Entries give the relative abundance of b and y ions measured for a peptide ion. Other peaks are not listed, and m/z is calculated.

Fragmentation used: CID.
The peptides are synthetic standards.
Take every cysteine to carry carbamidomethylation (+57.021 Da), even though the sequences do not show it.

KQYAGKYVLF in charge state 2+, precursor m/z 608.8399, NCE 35
166.0863	1	y1
257.1608	9	b2
279.1703	43	y2
335.2021	1	y5²⁺
378.2387	3	y3
399.2314	1	y7²⁺
420.2242	24	b3
469.7584	26	b8²⁺
491.2613	34	b4
526.3004	100	b9²⁺
541.3021	5	y4
544.7924	8	y9²⁺
548.2827	15	b5
669.3970	5	y5
676.3777	24	b6
726.4185	20	y6
797.4556	28	y7
839.4410	11	b7
938.5094	76	b8
960.5189	67	y8
1051.5935	10	b9
1088.5775	31	y9

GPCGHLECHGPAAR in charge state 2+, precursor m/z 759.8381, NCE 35
246.1561	3	y2
315.1122	9	b3
317.1932	1	y3
372.1336	5	b4
414.2459	28	y4
449.2034	2	y8²⁺
456.1786	2	b8²⁺
471.2674	54	y5
505.7455	2	y9²⁺
509.1925	33	b5
553.2188	4	b10²⁺
574.2749	22	y10²⁺
601.7451	4	b11²⁺
602.7856	54	y11²⁺
608.3263	38	y6
622.2766	45	b6
637.2637	10	b12²⁺
682.8010	51	y12²⁺
731.3273	12	y13²⁺
751.3192	100	b7
768.3570	45	y7
897.3995	85	y8
911.3499	14	b8
1010.4836	78	y9
1048.4087	50	b9
1105.4302	29	b10
1147.5425	18	y10
1202.4830	3	b11
1204.5640	42	y11
1273.5201	10	b12
1344.5573	17	b13
1364.5946	9	y12

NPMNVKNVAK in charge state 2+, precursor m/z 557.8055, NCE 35
212.1030	5	b2
218.1499	7	y2
280.1818	1	y5²⁺
317.2183	3	y3
343.1435	11	b3
386.7374	4	y7²⁺
399.7000	1	b7²⁺
431.2613	17	y4
449.2342	3	b8²⁺
452.2577	84	y8²⁺
457.1864	8	b4
484.7527	5	b9²⁺
500.7841	100	y9²⁺
559.3562	1	y5
658.4246	13	y6
684.3497	4	b6
772.4676	44	y7
798.3927	2	b7
897.4611	10	b8
903.5081	19	y8
968.4982	16	b9
1000.5608	1	y9

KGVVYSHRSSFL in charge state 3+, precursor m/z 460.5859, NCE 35
132.1019	2	y1
143.0997	1	b3²⁺
186.1237	1	b2
274.1656	1	b5²⁺
279.1703	7	y2
285.1921	1	b3
305.1714	1	y5²⁺
317.6816	1	b6²⁺
366.2024	1	y3
373.7008	9	y6²⁺
384.2605	3	b4
386.2110	3	b7²⁺
417.2169	24	y7²⁺
453.2344	1	y4
464.2616	1	b8²⁺
498.7485	4	y8²⁺
507.7776	1	b9²⁺
547.3239	7	b5
548.2827	12	y9²⁺
551.2936	17	b10²⁺
597.8170	11	y10²⁺
609.3355	13	y5
626.3276	100	y11²⁺
634.3559	9	b6
746.3944	6	y6
771.4148	1	b7
833.4265	5	y7
927.5159	1	b8
996.4897	2	y8
1014.5479	1	b9
1095.5582	1	y9
1101.5800	1	b10

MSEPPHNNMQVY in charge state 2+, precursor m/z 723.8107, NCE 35
219.0798	1	b2
281.1496	10	y2
340.1471	1	b6²⁺
348.1224	7	b3
397.1685	1	b7²⁺
409.2082	3	y3
445.1751	2	b4
453.2003	1	y7²⁺
454.1900	1	b8²⁺
501.7267	1	y8²⁺
519.7102	2	b9²⁺
540.2487	2	y4
542.2279	3	b5
550.2531	12	y9²⁺
583.7395	27	b10²⁺
614.7744	6	y10²⁺
633.2737	100	b11²⁺
654.2916	1	y5
658.2904	4	y11²⁺
679.2868	4	b6
768.3345	1	y6
793.3298	2	b7
905.3934	1	y7
907.3727	3	b8
1002.4462	2	y8
1038.4132	8	b9
1099.4989	31	y9
1166.4717	29	b10
1228.5415	1	y10
1265.5402	2	b11
1315.5736	1	y11

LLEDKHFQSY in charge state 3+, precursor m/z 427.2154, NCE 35
182.0812	8	y1
227.1754	12	b2
269.1132	3	y2
356.2180	1	b3
368.7030	1	b6²⁺
397.1718	1	y3
405.2007	10	y6²⁺
442.2372	1	b7²⁺
462.7141	3	y7²⁺
471.2449	2	b4
506.2665	3	b8²⁺
527.2354	100	y8²⁺
544.2402	1	y4
549.7825	15	b9²⁺
583.7775	34	y9²⁺
599.3399	1	b5
681.2991	1	y5
809.3940	1	y6
883.4672	1	b7
924.4210	1	y7
1011.5258	1	b8
1053.4636	1	y8

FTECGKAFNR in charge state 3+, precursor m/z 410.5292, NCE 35
145.0846	1	y2²⁺
175.1190	1	y1
218.6188	1	y3²⁺
249.1234	12	b2
254.1373	1	y4²⁺
289.1619	1	y2
318.1848	1	y5²⁺
346.6956	2	y6²⁺
362.1602	1	b6²⁺
378.1660	1	b3
397.6787	1	b7²⁺
426.7109	11	y7²⁺
436.2303	2	y3
471.2129	1	b8²⁺
491.2322	100	y8²⁺
507.2674	3	y4
528.2344	1	b9²⁺
538.1966	1	b4
541.7560	56	y9²⁺
595.2181	1	b5
635.3624	1	y5
692.3839	1	y6
723.3130	1	b6
794.3502	1	b7
852.4145	1	y7